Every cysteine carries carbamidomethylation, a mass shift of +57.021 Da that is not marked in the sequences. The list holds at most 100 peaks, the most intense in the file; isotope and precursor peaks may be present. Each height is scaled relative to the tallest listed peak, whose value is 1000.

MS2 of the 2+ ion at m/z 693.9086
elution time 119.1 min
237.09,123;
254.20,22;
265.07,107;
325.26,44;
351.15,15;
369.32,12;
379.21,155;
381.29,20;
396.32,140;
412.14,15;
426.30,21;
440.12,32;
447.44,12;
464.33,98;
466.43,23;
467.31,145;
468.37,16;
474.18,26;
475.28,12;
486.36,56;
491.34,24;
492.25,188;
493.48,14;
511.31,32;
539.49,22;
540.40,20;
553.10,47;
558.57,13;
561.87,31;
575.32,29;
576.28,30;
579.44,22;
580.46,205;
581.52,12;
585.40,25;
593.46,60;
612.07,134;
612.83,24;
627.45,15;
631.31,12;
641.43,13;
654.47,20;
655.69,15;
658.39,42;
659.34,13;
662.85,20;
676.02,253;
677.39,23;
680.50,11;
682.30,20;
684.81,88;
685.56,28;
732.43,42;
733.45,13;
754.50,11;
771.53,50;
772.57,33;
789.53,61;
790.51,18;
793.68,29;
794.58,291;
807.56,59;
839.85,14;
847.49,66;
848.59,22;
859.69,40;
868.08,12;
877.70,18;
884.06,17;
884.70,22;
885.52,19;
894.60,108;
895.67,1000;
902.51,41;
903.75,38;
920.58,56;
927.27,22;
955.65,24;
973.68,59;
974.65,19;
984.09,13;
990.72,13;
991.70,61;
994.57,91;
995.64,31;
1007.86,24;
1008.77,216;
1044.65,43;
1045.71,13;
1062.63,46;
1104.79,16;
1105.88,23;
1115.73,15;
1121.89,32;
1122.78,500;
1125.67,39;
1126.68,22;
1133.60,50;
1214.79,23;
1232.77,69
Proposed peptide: TYNITTLLAAAVK[Label:13C(6)15N(2)]
Certainty: 0.99
Modifications: a heavy SILAC label on K13
Formula: C57[13C]6H107N13[15N]2O19
Calculated mass: 1385.8010 Da
Precursor mass error: +1.2 ppm
Share of listed intensity explained: 65%
Backbone bonds with an ion: 10 of 12
Protein: Probable malate:quinone oxidoreductase 2 (mqo2, P65424)
Location: 342-354
Taxon: Staphylococcus aureus
Order taken from the database: T1-Y2, T6-L7
Peak labels:
| m/z | ion |
|---|---|
| 895.67 | y9 |
| 1122.78 | y11 |
| 794.58 | y8 |
| 1008.77 | y10 |
| 580.46 | y6 |
| 492.25 | b4 |
| 379.21 | b3 |
| 467.31 | y5 |
| 396.32 | y4 |
| 237.09 | a2 |
| 265.07 | b2 |
| 464.33 | a4 |
| 684.81 | parent-18^2 |
| 1232.77 | b12 |
| 789.53 | b7-18 |
| 593.46 | b5 |
| 807.56 | b7 |
| 973.68 | b9-18 |
| 920.58 | b8 |
| 1133.60 | b11 |
| 1062.63 | b10 |
| 325.26 | y3 |
| 1044.65 | b10-18 |
| 902.51 | b8-18 |
| 576.28 | b5-17 |
| 575.32 | b5-18 |
| 677.39 | b6-17 |
| 1214.79 | b12-18 |
| 254.20 | y2 |
| 468.37 | y5 isotope |
| 581.52 | y6 isotope |

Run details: The sample under study is from Staphylococcus aureus subsp. aureus str. Newman. Protein digestion was performed with trypsin. Which fragmentation method? CID. Fragment m/z values are accurate only to about 0.5.